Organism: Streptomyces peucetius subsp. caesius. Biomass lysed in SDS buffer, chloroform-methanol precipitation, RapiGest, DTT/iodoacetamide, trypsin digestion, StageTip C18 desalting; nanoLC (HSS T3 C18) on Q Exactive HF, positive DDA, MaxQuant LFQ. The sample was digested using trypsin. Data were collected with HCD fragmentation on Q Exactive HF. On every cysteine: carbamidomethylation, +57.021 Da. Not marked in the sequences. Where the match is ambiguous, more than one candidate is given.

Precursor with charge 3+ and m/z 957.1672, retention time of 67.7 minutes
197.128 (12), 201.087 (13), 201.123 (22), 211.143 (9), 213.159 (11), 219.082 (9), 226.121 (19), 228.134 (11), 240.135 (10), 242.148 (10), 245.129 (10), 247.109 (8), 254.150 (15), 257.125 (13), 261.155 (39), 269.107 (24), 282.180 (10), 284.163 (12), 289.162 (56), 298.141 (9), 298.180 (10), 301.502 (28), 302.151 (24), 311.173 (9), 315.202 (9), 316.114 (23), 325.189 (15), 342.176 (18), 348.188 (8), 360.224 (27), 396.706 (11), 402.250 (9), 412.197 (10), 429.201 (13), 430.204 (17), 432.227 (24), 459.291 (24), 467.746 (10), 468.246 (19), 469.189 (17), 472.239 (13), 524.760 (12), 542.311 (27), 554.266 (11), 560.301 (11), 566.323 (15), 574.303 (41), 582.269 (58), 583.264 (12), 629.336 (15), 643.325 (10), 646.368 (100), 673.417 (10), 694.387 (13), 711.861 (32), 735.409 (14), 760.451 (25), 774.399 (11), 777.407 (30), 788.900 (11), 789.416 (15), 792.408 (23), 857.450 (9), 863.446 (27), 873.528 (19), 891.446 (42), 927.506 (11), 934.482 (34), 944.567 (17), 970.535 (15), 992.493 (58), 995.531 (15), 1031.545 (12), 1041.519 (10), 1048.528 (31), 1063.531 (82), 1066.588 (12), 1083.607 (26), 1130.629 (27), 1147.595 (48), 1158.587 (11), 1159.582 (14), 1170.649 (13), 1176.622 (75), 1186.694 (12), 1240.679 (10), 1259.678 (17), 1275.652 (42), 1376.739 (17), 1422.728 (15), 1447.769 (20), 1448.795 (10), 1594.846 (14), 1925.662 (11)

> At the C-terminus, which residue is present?
G, that is, glycine.

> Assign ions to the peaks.
289.162: y_3, 402.250: y_4, 646.368: y_6, 777.407: y_7, 891.446: y_8, 992.493: y_9, 1063.531: y_10, 1176.622: y_11, 1376.739: y_13, 1447.769: y_14, 1594.846: y_15, 269.107: b_2, 469.189: b_4, 582.269: b_5, 792.408: b_7, 396.706: b_7++, 863.446: b_8, 432.227: b_8++, 934.482: b_9, 467.746: b_9++, 1048.528: b_10, 524.760: b_10++, 1147.595: b_11, 574.303: b_11++, 1275.652: b_12, 1422.728: b_13, 711.861: b_13++, 629.336: y_6-NH3, 1159.582: y_11-NH3, 789.416: y_15-NH3++, 995.531: y_19-NH3++, 774.399: b_7-H2O, 788.900: b_15-H2O++, 201.087: int. AE, 201.123: int. TV, 211.143: int. LP, 213.159: int. VL, 228.134: int. VQ, 245.129: int. PF, 257.125: int. AAN, 282.180: int. PLA, 342.176: int. NVQ

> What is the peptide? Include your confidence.
HMAELPLAANVQFATVLATNMPFIGRG
How sure: almost certain, 99%

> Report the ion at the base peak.
m/z 646.368 = y_6; the last 6 residues (PFIGRG), charge 1+.

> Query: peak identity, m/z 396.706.
m/z 396.706 is identified as b_7++, representing the first 7 residues (HMAELPL), charge 2+.

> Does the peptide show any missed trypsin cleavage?
Missed cleavages: 1; C-terminal to R26.

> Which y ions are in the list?
y3, y4, y6, y7, y8, y9, y10, y11, y13, y14 and y15.